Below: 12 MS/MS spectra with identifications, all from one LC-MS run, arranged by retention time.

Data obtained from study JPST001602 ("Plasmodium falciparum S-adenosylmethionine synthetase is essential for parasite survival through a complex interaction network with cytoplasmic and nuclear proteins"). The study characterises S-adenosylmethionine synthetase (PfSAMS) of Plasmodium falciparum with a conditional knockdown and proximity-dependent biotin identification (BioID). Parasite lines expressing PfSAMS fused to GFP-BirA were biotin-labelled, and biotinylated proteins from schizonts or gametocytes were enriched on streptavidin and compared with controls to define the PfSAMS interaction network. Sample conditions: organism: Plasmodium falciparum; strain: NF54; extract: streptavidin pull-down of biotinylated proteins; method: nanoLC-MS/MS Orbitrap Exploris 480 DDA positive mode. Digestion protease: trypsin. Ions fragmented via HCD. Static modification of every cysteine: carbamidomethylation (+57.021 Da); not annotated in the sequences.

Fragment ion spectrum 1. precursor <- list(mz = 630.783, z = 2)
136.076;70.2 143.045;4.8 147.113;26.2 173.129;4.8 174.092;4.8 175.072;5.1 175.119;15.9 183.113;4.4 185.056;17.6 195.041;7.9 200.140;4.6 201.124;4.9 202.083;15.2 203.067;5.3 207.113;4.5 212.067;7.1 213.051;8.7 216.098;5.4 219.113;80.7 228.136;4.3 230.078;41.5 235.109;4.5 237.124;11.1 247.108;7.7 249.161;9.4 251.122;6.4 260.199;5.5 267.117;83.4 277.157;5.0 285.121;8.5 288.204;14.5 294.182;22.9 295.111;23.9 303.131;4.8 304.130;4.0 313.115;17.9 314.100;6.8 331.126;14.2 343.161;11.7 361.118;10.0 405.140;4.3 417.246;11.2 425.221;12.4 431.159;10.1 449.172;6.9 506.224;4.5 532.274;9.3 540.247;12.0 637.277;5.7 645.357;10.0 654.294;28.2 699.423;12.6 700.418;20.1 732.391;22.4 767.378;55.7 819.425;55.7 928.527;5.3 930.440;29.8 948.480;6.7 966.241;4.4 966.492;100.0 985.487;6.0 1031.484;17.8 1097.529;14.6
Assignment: DNTYLNDMFK
How sure: confident, 99%
Other possibilities: none close
Formula: C55H81N13O19S | Calculated mass: 1259.5492 Da | Explained intensity: 39% | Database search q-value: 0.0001 | Precursor neutral mass: 1259.551 Da
Peak annotations: y1 (147.11); y2 (294.18); y3 (425.22); y4 (540.25); y5 (654.29); y6 (767.38); y7 (930.44); y8 (1031.48); b2 (230.08); b3 (331.13); y2-17 (277.16); b2-18 (212.07); b2-17 (213.05); b3-18 (313.12); b3-17 (314.10); a2 (202.08); a3 (303.13); internal LND (343.16); internal NDM (361.12); internal YLND (506.22); Imm-Y (136.08)
Likely also present: YMFSSIDEIR [z=2] - y1 (175.12); y2 (288.20); b2 (295.11); y3 (417.25); y4 (532.27); y5 (645.36); y6 (732.39); y7 (819.43); y8 (966.49); y9 (1097.53)

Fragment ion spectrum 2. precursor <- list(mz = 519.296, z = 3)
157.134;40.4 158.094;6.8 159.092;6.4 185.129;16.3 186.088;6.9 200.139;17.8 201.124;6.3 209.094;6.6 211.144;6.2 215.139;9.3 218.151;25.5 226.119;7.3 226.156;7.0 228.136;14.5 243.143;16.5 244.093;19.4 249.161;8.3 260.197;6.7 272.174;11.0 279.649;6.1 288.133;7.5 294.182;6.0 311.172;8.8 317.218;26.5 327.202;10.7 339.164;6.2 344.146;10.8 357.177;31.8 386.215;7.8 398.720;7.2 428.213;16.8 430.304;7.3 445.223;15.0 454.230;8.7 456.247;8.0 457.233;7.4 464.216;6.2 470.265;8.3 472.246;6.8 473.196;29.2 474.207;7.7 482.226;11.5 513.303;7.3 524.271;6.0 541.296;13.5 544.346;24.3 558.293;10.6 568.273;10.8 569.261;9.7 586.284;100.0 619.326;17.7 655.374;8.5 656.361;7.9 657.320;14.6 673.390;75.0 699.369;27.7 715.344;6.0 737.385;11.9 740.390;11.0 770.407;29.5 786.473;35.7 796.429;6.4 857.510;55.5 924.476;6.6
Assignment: NKDDLIAIENIVAK
How sure: confident, 99%
Other possibilities: none close
Formula: C68H118N18O23 | Calculated mass: 1554.8617 Da | Explained intensity: 72% | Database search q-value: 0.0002 | Precursor neutral mass: 1554.866 Da
Peak annotations: y2 (218.15); y3 (317.22); y4 (430.30); y5 (544.35); y6 (673.39); y7 (786.47); y8 (857.51); b2 (243.14); b4 (473.20); b5 (586.28); b6 (699.37); b7 (770.41); y2-18 (200.14); y2-17 (201.12); y6-18 (655.37); y6-17 (656.36); b2-17 (226.12); b5-18 (568.27); b5-17 (569.26); a5 (558.29); internal IA-28 (157.13); internal IA (185.13); internal NI (228.14); internal EN (244.09); internal NIV (327.20); internal IEN-18 (339.16); internal DDL (344.15); internal IEN (357.18); internal AIEN (428.21); internal ENIV (456.25); internal DDLI (457.23); internal IENI (470.27)

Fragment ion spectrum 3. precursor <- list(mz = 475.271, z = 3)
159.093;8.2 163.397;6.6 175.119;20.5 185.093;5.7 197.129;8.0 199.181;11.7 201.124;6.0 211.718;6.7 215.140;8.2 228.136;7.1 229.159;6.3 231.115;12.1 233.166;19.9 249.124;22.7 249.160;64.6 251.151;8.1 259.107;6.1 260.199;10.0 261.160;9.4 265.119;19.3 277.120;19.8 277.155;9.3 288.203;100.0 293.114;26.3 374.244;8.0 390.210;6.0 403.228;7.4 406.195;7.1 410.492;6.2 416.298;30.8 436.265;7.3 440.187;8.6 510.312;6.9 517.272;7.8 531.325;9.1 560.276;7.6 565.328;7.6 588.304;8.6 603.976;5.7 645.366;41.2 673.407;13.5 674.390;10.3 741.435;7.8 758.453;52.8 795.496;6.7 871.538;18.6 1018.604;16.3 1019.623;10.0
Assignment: LYEFILNDIRK
How sure: confident, 99%
Other possibilities: none close
Formula: C67H106N16O18 | Calculated mass: 1422.7871 Da | Explained intensity: 36% | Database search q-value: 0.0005 | Precursor neutral mass: 1422.791 Da
Peak annotations: y3 (416.30); y4 (531.33); y5 (645.37); y6 (758.45); y7 (871.54); y8 (1018.60); b2 (277.16); b3 (406.20); y9-18^2 (565.33); a2 (249.16); internal FIL (374.24)

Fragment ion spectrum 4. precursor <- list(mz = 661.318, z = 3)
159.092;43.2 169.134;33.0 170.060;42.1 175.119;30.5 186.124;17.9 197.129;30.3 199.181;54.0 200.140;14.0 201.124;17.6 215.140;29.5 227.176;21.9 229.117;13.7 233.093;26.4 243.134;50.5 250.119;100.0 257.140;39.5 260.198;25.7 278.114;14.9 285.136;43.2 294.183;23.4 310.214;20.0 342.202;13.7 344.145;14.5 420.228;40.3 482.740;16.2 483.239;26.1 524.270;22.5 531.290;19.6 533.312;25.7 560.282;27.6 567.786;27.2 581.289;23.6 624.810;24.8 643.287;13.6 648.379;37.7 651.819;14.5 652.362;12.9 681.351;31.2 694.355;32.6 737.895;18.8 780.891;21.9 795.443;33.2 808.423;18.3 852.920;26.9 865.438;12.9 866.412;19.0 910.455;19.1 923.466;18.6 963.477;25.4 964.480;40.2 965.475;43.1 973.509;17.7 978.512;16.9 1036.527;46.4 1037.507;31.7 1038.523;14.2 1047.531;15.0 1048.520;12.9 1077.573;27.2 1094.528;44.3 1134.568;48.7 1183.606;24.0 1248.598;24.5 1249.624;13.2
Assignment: NYDDLLSNHDYVICLK
How sure: confident, 99%
Other possibilities: none close
Formula: C87H132N22O29S | Calculated mass: 1980.9251 Da | Explained intensity: 26% | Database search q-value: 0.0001 | Precursor neutral mass: 1980.932 Da
Peak annotations: y2 (260.20); y3 (420.23); y4 (533.31); y6 (795.44); y8 (1047.53); y8^2 (524.27); y9^2 (581.29); y10 (1248.60); y10^2 (624.81); y11^2 (681.35); y12^2 (737.90); y14^2 (852.92); b2 (278.11); a2 (250.12); internal DLL (342.20); internal DDL (344.15)

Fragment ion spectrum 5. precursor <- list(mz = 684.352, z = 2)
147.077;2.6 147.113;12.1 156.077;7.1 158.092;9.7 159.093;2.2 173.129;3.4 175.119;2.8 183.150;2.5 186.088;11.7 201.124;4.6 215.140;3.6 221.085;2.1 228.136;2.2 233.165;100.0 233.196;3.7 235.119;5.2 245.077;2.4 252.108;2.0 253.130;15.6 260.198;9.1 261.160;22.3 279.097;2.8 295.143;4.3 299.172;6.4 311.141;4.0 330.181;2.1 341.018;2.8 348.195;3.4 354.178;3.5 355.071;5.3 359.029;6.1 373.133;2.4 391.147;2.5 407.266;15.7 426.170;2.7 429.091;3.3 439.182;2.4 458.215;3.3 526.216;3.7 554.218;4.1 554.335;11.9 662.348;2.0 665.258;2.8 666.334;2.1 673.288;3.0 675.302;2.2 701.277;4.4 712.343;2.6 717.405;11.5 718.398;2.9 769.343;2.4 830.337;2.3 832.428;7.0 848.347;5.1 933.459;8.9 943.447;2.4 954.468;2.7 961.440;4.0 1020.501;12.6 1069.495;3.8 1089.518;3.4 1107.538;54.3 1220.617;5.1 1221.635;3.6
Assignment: FLSSTDYFFLK
How sure: confident, 99%
Other possibilities: none close
Formula: C68H94N12O18 | Calculated mass: 1366.6809 Da | Explained intensity: 65% | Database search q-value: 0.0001 | Precursor neutral mass: 1366.689 Da
Peak annotations: y1 (147.11); y2 (260.20); y3 (407.27); y4 (554.34); y5 (717.41); y6 (832.43); y7 (933.46); y8 (1020.50); y9 (1107.54); y10 (1220.62); b2 (261.16); b3 (348.20); b8 (961.44); y9-18 (1089.52); b3-18 (330.18); a2 (233.17); internal LS-28 (173.13); internal LS (201.12); internal DY (279.10); internal FF (295.14); internal YF (311.14); internal SSTD (391.15); internal DYF (426.17)

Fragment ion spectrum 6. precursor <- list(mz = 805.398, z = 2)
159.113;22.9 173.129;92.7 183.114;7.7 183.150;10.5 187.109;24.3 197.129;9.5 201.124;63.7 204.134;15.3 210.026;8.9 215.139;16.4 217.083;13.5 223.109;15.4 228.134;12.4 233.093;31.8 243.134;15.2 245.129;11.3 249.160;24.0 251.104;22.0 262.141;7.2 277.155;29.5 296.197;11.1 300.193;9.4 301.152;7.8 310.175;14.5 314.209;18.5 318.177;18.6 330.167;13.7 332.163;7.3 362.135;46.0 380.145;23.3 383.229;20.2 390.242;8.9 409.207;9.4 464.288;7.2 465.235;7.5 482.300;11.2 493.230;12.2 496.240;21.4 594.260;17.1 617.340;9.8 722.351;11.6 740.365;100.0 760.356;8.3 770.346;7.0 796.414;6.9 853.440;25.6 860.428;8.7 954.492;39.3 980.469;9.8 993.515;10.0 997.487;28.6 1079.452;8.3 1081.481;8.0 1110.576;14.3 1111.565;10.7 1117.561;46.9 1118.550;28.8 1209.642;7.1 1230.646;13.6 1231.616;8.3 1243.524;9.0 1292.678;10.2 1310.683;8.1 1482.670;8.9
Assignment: YSELYTLPFSFDK
How sure: confident, 99%
Other possibilities: none close
Formula: C78H108N14O23 | Calculated mass: 1608.7712 Da | Explained intensity: 40% | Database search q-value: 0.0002 | Precursor neutral mass: 1608.781 Da
Peak annotations: y2 (262.14); y3 (409.21); y4 (496.24); y6 (740.37); y7 (853.44); y8 (954.49); y9 (1117.56); y10 (1230.65); b2 (251.10); b3 (380.15); b4 (493.23); y6-18 (722.35); b2-18 (233.09); b3-18 (362.14); a2 (223.11); a4 (465.24); internal SEL (330.17); internal PFS (332.16); internal PFSFD (594.26)

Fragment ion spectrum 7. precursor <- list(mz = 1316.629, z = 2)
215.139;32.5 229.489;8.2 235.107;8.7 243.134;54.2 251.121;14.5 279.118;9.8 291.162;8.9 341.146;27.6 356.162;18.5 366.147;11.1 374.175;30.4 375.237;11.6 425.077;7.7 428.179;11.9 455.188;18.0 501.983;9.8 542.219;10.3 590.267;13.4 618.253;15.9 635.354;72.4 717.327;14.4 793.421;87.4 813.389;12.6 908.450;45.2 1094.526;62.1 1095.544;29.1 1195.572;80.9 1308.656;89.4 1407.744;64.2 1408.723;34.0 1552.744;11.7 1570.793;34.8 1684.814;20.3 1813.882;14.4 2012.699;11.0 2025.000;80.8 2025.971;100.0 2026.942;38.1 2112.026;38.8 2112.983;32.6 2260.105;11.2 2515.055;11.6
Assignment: EIMFSPNENYVLTWDGTPYSLR
How sure: confident, 99%
Other possibilities: none close
Formula: C120H174N28O37S | Calculated mass: 2631.2315 Da | Explained intensity: 74% | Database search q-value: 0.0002 | Precursor neutral mass: 2631.243 Da
Peak annotations: y3 (375.24); y5 (635.35); y7 (793.42); y8 (908.45); y9 (1094.53); y10 (1195.57); y11 (1308.66); y12 (1407.74); y13 (1570.79); y14 (1684.81); y15 (1813.88); y17 (2025.00); y18 (2112.03); b2 (243.13); b3 (374.18); b3-18 (356.16); b5-18 (590.27); a2 (215.14); internal FS (235.11); internal MF-28 (251.12); internal MF (279.12); internal PNE (341.15); internal MFS (366.15); internal SPNE (428.18); internal PNEN (455.19); internal PNENY (618.25); internal PNENYV (717.33)

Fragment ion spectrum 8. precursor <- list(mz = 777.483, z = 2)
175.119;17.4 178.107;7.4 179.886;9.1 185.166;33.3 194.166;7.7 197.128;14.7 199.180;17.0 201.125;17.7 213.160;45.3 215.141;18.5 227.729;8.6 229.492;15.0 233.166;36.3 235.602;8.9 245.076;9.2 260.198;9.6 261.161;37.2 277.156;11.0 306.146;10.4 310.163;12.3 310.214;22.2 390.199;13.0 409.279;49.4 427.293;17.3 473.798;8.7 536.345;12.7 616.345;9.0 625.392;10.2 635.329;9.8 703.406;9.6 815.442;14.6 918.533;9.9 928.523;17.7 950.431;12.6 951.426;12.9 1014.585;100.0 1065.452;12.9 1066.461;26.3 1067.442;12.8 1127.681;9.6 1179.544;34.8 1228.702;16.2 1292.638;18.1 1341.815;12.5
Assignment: VILTLPTLSLINEK
How sure: probable, 90%
Other possibilities: none close
Formula: C72H128N16O21 | Calculated mass: 1552.9440 Da | Explained intensity: 39% | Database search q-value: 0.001 | Precursor neutral mass: 1552.951 Da
Peak annotations: y3 (390.20); y6 (703.41); y9 (1014.59); y10 (1127.68); y11 (1228.70); y12 (1341.82); b2 (213.16); b4 (427.29); b4-18 (409.28); a2 (185.17); internal PTLSLI (625.39)

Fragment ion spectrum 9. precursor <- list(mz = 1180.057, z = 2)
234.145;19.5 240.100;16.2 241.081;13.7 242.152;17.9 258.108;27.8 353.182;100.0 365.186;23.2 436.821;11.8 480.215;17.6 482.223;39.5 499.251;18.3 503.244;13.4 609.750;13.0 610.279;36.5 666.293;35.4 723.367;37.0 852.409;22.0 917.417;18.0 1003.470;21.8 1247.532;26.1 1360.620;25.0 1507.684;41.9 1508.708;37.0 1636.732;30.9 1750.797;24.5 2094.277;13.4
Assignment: (-17.03)-QLQEQLEFLDESHIWDMSK
How sure: confident, 99%
Other possibilities: none close
Formula: C105H155N25O35S | Calculated mass: 2358.0838 Da | Explained intensity: 79% | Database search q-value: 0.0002 | Precursor neutral mass: 2358.099 Da
Peak annotations: y2 (234.15); y3 (365.19); y4 (480.22); y5 (666.29); y8 (1003.47); y10 (1247.53); y11 (1360.62); y12 (1507.68); y13 (1636.73); b3 (353.18); b4 (482.22); b5 (610.28); b6 (723.37); b7 (852.41); internal QE-18 (240.10); internal LQ (242.15); internal QE (258.11); internal LQEQ (499.25)

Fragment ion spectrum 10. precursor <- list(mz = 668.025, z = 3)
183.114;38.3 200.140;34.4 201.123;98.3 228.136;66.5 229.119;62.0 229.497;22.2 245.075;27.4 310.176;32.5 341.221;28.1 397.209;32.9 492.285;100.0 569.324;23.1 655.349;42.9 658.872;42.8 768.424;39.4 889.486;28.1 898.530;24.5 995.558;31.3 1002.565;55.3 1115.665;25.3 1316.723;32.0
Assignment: LNDETLNSILEHLISYK
How sure: probable, 90%
Other possibilities: none close
Formula: C89H144N22O30 | Calculated mass: 2001.0419 Da | Explained intensity: 66% | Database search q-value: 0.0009 | Precursor neutral mass: 2001.053 Da
Peak annotations: y2 (310.18); y3 (397.21); y7 (889.49); y8 (1002.57); y9 (1115.67); y11 (1316.72); y11^2 (658.87); b2 (228.14); y4-18 (492.29); a2 (200.14); internal SI-18 (183.11); internal SI (201.12)

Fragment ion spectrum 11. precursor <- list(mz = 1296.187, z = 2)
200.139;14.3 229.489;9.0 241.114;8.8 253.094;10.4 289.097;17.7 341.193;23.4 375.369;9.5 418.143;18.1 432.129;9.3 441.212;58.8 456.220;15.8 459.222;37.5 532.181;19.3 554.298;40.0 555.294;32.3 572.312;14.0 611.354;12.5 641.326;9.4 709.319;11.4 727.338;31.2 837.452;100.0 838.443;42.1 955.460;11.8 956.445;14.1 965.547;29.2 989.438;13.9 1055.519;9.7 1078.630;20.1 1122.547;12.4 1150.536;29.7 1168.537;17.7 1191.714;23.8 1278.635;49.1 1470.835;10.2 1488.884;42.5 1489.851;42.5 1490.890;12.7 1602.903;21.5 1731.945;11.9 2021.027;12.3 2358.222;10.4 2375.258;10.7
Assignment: (-17.03)-QFVTLCQENPSILLKPELGFFK
How sure: probable, 90%
Other possibilities: none close
Formula: C122H187N27O33S | Calculated mass: 2590.3505 Da | Explained intensity: 45% | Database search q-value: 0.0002 | Precursor neutral mass: 2590.359 Da
Peak annotations: y5 (611.35); y7 (837.45); y8 (965.55); y9 (1078.63); y10 (1191.71); y13 (1488.88); b4 (459.22); b5 (572.31); b8 (989.44); b4-18 (441.21); b5-18 (554.30); internal CQ (289.10); internal CQEN (532.18)

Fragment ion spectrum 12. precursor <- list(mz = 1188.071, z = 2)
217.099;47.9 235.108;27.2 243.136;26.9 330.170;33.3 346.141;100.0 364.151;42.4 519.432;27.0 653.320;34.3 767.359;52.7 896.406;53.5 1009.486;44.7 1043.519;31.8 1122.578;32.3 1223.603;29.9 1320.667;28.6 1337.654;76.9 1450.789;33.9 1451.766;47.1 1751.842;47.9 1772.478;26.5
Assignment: FSELFDDALNTLIENYEDVK
How sure: confident, 99%
Other possibilities: none close
Formula: C107H159N23O38 | Calculated mass: 2374.1216 Da | Explained intensity: 73% | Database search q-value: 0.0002 | Precursor neutral mass: 2374.127 Da
Peak annotations: y5 (653.32); y6 (767.36); y7 (896.41); y8 (1009.49); y9 (1122.58); y10 (1223.60); y11 (1337.65); y15 (1751.84); b2 (235.11); b3 (364.15); b2-18 (217.10); b3-18 (346.14); internal EL (243.14)